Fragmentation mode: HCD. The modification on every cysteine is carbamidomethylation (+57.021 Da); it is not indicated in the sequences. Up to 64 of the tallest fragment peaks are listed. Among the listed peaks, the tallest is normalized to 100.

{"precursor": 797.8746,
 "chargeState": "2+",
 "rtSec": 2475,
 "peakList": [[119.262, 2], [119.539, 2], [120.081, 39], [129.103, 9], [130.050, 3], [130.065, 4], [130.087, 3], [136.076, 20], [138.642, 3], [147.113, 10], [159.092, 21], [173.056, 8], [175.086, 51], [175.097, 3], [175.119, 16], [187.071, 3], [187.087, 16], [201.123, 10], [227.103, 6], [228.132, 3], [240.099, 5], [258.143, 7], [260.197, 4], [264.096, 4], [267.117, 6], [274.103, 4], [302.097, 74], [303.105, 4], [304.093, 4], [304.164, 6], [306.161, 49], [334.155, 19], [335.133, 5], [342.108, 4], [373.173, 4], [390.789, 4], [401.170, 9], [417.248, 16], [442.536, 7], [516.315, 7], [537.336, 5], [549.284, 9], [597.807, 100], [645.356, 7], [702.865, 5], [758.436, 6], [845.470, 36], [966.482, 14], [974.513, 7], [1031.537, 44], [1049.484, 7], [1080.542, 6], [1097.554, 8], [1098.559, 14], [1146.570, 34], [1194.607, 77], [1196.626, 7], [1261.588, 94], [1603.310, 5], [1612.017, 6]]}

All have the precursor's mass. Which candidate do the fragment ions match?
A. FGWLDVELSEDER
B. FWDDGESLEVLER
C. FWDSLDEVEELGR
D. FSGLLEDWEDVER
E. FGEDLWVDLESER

B (FWDDGESLEVLER). Ion matches (b and y): 2 for A, 12 for B, 4 for C, 2 for D and 4 for E.

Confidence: 99%
What each peak is: imm(F) at 120.081, imm(W) at 159.092, int DG at 173.056, y1 at 175.119, int GE at 187.071, int SL at 201.123, int GES at 274.103, int DGE at 302.097, y2 at 304.164, a2 at 306.161, b2 at 334.155, y3 at 417.248, y4 at 516.315, y5 at 645.356, y6 at 758.436, y7 at 845.470, y8 at 974.513, y9 at 1031.537, y10 at 1146.570, y11 at 1261.588